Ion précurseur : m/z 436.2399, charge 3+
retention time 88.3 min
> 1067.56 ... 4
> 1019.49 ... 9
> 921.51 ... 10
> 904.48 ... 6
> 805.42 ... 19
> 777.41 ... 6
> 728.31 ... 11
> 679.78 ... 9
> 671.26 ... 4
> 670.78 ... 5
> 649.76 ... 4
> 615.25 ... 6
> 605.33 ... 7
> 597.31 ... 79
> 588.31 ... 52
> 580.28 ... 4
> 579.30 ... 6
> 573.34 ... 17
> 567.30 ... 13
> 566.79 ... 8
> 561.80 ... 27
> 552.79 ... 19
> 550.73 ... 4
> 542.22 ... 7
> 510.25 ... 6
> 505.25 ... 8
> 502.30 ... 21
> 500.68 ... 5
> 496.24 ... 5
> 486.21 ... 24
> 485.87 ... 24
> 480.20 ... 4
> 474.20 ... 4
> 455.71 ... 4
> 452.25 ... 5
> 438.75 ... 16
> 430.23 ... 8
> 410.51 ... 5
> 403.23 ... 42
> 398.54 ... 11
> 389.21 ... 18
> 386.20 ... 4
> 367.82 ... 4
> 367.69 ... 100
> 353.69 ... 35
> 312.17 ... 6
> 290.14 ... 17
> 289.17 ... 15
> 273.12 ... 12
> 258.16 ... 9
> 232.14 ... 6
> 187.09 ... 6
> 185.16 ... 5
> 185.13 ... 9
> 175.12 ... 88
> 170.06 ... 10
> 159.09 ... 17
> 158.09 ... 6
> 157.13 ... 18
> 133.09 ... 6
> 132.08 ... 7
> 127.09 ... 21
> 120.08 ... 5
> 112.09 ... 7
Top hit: IALVGLEAVIDR + a calcium ion in place of two protons (+37.947 Da) (site open) - 0.90
Protein's organism: Marchantia polymorpha
Neutral mass: 1305.698 Da
Ions assigned: 175.12 y1, 597.31 y11++, 588.31 y11-H2O++, 403.23 y3, 561.80 y10++, 502.30 y4, 552.79 y10-H2O++, 805.42 b8, 157.13 a2, 290.14 y2, 573.34 y5, 273.12 y2-NH3, 398.54 y11+++, 185.13 b2, 430.23 parent-H2O+++, 505.25 y9++, 112.09 immonium R-NH3, 904.48 b9, 158.09 y1-NH3, 496.24 y9-H2O++, 455.71 y8++, 386.20 y3-NH3

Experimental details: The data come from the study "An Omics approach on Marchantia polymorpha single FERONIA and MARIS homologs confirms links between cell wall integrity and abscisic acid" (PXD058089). Sample: Marchantia polymorpha. Proteolytic enzyme: trypsin. Fragmentation by HCD; spectra measured on Q Exactive Plus.